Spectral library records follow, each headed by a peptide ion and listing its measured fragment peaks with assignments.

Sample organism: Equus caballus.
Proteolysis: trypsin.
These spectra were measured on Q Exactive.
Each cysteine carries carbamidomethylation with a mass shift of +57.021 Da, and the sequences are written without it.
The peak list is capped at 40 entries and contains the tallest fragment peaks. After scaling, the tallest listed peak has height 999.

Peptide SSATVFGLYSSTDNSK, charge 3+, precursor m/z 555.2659
130.086[70] "y(1)-NH3"
136.076[999] "Imm-Y"
143.118[55]
147.076[137] "a(2)"
147.113[117] "y(1)"
155.082[62]
157.061[102] "b(2)-H2O"
169.134[83]
173.129[101] "int. TV-CO"
175.071[117] "b(2)"
175.119[52]
183.113[51] "int. TV-H2O"
201.123[119] "int. TV"
205.097[75] "int. FG"
211.108[47]
223.108[87] "y(4)-H2O(2+)"
228.098[91] "b(3)-H2O"
232.140[58]
234.145[111] "y(2)"
242.114[50]
246.182[85]
253.166[47]
254.150[71]
300.117[78]
300.192[101]
311.137[91]
329.146[120] "b(4)-H2O"
331.161[73] "y(3)-NH3"
348.188[135] "y(3)"
373.187[47]
428.216[73] "b(5)-H2O"
463.214[99] "y(4)"
500.271[317]
527.296[92]
564.262[125] "y(5)"
651.295[195] "y(6)"
697.400[61]
720.318[47] "y(7)-H2O"
738.327[300] "y(7)"
901.390[94] "y(8)"
Match probability: 99%